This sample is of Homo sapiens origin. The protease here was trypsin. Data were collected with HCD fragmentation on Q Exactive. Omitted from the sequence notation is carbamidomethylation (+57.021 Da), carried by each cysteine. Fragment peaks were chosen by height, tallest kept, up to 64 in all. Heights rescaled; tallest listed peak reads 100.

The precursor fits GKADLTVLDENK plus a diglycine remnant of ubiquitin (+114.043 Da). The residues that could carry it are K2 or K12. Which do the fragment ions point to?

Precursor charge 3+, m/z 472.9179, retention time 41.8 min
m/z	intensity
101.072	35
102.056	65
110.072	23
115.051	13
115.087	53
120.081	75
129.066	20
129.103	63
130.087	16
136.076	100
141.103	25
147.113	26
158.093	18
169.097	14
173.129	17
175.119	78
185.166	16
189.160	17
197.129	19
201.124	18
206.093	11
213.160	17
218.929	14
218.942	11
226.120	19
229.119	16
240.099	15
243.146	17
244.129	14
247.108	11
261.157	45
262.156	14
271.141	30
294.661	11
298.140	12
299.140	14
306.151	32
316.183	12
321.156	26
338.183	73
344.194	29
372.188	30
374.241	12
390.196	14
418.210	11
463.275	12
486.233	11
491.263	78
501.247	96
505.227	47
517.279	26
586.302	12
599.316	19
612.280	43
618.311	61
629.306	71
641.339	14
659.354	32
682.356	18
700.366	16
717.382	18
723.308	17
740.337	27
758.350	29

Evidence: y1 at 147.113, y4 at 505.227 and y5 at 618.311. Fits K2. Does not fit K12. Localized to K2: GK[GG]ADLTVLDENK.

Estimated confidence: high, 99%
Assigned peaks: 147.113 [y1], 261.157 [y2], 390.196 [y3], 505.227 [y4], 618.311 [y5], 717.382 [y6], 486.233 [b4], 599.316 [b5], 700.366 [b6], 129.103 [y1-H2O], 130.087 [y1-NH3], 243.146 [y2-H2O], 244.129 [y2-NH3], 372.188 [y3-H2O], 682.356 [b6-H2O], 102.056 [E immonium]